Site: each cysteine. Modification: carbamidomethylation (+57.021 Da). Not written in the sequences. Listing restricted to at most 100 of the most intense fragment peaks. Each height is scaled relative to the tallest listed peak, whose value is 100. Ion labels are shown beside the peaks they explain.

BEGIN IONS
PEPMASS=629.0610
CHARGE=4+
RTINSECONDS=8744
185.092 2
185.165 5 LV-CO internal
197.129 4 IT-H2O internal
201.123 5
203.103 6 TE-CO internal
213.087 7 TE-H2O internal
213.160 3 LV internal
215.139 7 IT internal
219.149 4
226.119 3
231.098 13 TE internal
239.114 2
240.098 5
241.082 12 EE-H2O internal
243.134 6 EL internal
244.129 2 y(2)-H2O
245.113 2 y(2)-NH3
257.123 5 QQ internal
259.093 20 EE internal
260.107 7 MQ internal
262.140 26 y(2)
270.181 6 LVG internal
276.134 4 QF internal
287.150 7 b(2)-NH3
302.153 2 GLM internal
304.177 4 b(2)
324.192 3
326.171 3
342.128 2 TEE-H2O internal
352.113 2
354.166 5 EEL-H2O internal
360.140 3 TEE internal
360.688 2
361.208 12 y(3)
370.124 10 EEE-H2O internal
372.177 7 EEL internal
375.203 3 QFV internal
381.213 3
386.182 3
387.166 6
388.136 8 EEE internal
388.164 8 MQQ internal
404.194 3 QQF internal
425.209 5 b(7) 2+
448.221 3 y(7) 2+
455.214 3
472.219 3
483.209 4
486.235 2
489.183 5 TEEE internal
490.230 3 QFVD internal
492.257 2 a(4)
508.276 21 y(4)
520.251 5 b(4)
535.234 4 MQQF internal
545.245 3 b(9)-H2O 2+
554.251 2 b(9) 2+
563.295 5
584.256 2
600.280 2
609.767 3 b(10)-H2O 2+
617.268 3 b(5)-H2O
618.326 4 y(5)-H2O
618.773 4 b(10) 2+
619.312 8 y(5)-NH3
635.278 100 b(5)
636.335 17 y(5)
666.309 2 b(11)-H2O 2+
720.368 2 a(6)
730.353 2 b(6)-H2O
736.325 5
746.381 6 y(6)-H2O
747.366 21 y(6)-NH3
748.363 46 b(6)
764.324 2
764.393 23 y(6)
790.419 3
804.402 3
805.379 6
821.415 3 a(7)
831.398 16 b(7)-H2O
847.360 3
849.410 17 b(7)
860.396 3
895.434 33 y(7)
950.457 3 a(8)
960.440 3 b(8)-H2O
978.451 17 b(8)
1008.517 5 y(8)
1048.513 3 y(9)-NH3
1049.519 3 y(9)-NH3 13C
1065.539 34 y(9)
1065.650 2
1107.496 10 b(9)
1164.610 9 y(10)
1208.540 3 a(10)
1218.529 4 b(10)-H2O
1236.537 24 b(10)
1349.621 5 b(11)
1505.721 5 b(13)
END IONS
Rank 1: FRSEDITEEELVGLMQQFVDK [secure]
PTMs: none | Mass error: -0.3 ppm | Backbone bonds with an ion: 17 of 20 | Source protein: carbonyl reductase (NADPH) (cbr1, A0A1L2DSA5) | Position in protein: 156-176 | Measured neutral mass: 2512.215 Da | Order not shown by the fragments: F1-R2, S3-E4, D20-K21

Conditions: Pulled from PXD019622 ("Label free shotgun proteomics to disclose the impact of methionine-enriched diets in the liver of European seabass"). Sampled organism(s): Dicentrarchus labrax. Sample details: material: liver; time: 85 days of feeding. enzyme=trypsin. MS/MS acquired on Q Exactive.